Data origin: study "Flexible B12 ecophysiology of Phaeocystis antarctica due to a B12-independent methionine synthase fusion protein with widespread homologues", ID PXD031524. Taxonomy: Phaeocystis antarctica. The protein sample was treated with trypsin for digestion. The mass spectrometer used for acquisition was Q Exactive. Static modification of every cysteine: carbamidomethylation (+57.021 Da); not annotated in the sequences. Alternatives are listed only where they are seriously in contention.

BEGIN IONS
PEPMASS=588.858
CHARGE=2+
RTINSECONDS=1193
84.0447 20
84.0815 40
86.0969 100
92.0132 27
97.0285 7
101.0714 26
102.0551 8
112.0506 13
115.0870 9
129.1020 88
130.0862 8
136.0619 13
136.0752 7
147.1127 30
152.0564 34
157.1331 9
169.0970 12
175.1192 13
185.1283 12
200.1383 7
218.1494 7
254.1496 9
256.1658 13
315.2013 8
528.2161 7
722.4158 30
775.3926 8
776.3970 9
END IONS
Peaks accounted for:
147.1127 y(1)+
218.1494 y(2)+
315.2013 y(3)+
722.4158 y(8)+
185.1283 b(2)+
256.1658 b(3)+
129.1020 y(1)-H2O+
130.0862 y(1)-NH3+
200.1383 y(2)-H2O+
157.1331 a(2)+
84.0815 K-NH3 immonium
86.0969 L/I immonium
Call: ALAAKPAAPAPAK, 0.99
Formula: C54H93N15O14 | Calculated mass: 1175.7026 Da | Matched intensity: 61% | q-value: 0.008